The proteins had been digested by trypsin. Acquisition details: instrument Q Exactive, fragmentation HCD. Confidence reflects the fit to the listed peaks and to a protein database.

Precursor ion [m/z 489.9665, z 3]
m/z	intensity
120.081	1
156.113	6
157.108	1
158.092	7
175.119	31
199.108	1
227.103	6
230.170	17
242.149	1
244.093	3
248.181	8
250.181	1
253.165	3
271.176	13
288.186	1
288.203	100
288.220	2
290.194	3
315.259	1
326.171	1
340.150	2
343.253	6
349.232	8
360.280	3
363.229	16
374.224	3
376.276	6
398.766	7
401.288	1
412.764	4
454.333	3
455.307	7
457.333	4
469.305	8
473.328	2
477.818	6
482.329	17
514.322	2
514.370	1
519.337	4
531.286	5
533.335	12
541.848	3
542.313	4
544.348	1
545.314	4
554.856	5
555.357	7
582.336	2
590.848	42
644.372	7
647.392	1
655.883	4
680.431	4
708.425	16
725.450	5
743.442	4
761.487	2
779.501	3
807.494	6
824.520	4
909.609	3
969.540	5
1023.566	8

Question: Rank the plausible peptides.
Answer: [TMT6plex]-LRPEVLQDLR (99%)

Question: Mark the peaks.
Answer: y1 = 175.12 | y2 = 288.20 | y4 = 531.29 | y5 = 644.37 | y6 = 743.44 | y8 = 969.54 | b1 = 343.25 | b2 2+ = 250.18 | b4 = 725.45 | b4 2+ = 363.23 | b5 = 824.52 | b5 2+ = 412.76 | b6 2+ = 469.31 | b7 2+ = 533.34 | b8 2+ = 590.85 | b9 2+ = 647.39 | y1-H2O = 157.11 | y1-NH3 = 158.09 | y2-NH3 = 271.18 | b2-NH3 = 482.33 | b3-NH3 2+ = 290.19 | b4-NH3 = 708.43 | b5-NH3 = 807.49 | b8-NH3 2+ = 582.34 | a1 = 315.26 | int. PE-CO = 199.11 | int. PE = 227.10 | int. LQ = 242.15 | int. QD = 244.09 | int. PEV = 326.17 | intact tag = 230.17

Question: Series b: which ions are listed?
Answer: b1, b2, b4, b5, b6, b7, b8 and b9.

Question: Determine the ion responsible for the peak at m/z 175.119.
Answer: The ion y1 accounts for m/z 175.119: the last residue (R), charge 1+.

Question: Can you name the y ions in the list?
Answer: y1, y2, y4, y5, y6 and y8.